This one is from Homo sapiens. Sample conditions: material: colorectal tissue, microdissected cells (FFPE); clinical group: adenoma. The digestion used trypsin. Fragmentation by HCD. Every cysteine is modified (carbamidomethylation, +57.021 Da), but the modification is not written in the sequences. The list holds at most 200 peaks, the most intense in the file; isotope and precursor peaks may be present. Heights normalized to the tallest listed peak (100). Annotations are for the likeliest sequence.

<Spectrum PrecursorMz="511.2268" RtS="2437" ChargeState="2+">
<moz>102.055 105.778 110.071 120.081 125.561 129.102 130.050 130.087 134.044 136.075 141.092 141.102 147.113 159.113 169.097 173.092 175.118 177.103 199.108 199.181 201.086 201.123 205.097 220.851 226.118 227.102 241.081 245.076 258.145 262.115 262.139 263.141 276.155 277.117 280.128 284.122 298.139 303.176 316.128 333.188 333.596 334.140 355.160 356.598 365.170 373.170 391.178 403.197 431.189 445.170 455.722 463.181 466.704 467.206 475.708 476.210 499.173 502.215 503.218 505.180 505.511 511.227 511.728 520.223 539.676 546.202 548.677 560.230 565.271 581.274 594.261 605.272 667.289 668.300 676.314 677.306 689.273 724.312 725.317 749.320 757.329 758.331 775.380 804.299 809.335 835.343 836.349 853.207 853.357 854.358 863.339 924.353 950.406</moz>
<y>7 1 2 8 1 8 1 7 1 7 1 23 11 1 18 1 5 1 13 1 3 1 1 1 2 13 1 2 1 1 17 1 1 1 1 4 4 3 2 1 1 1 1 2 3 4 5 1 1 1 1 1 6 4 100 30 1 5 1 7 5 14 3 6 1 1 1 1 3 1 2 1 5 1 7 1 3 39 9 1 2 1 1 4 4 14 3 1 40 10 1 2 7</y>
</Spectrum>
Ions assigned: Imm-E (102.055); Imm-F (120.081); y1-H2O (129.102); y1-NH3 (130.087); a2 (141.102); y1 (147.113); b2 (169.097); int(GF-CO) (177.103); int(PE-CO) (199.108); int(GF) (205.097); int(PE) (227.102); int(ED) (245.076); y2 (262.139); y2 isotope (263.141); int(FE) (277.117); b3-H2O (280.128); int(PEG) (284.122); b3 (298.139); int(EGF-H2O) (316.128); int(EGF) (334.140); b4 (355.160); y3-H2O (373.170); y3 (391.178); int(PEGF) (431.189); int(EGFE) (463.181); y8-H2O 2+ (466.704); y8-H2O 2+ isotope (467.206); y8 2+ (475.708); y8 2+ isotope (476.210); y4-H2O (502.215); y4-H2O isotope (503.218); precursor 2+ (511.227); precursor 2+ isotope (511.728); y4 (520.223); int(PEGFE) (560.230); y5 (667.289); int(PEGFEE) (689.273); y6 (724.312); y6 isotope (725.317); y7-H2O (835.343); y7-H2O isotope (836.349); y7 (853.357); y7 isotope (854.358); y8 (950.406)
Match: APEGFEEDK
Match confidence: confident, 99%
Mods: none | Elemental formula: C44H64N10O18 | Mass error: -0.9 ppm | Cleavages seen: 8 of 8 | Order taken from the database: none